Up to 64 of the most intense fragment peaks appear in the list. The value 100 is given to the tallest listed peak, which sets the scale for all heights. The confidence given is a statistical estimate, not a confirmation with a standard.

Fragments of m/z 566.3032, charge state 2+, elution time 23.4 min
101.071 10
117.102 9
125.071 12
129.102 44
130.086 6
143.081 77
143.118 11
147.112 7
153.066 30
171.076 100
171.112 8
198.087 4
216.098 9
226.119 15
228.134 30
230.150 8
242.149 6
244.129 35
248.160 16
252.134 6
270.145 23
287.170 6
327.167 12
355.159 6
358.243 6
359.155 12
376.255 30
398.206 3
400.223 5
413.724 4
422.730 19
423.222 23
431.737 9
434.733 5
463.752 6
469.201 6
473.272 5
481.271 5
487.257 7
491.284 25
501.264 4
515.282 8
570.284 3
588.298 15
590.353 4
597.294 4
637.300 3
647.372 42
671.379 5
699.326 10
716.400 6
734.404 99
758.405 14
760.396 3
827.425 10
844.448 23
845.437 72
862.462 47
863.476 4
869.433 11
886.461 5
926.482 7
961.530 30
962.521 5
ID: [Acetyl]-GAVQSGVDKTK 99%
Mods: acetylation on the N-terminus
Elemental formula: C47H82N14O18
Monoisotopic mass: 1130.5932 Da
Error: -1.2 ppm
Backbone bonds with an ion: 9 of 10
Protein: Perilipin-3 (PLIN3, O60664)
Residues: 156-166
Residues the ladder does not order: G1-A2
Explained peaks: {"Q immonium": 101.07, "y1-18": 129.10, "y1-17": 130.09, "a2": 143.08, "AV-28 internal": 143.12, "y1": 147.11, "b2-18": 153.07, "b2": 171.08, "AV internal": 171.11, "QS-18 internal": 198.09, "QS internal": 216.10, "VQ internal": 228.13, "y2-18": 230.15, "a3": 242.15, "DK internal": 244.13, "y2": 248.16, "b3-18": 252.13, "b3": 270.15, "y3-18": 358.24, "SGVD internal": 359.16, "y3": 376.26, "b4": 398.21, "y8-18(2+)": 422.73, "y8-17(2+)": 423.22, "y8(2+)": 431.74, "y4-18": 473.27, "y9(2+)": 481.27, "y4": 491.28, "y5": 590.35, "y6": 647.37, "y7-18": 716.40, "y7": 734.40, "y8-18": 844.45, "y8-17": 845.44, "y8": 862.46, "y9": 961.53}

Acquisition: Species: Homo sapiens. Protein digestion was performed with trypsin. These are HCD spectra.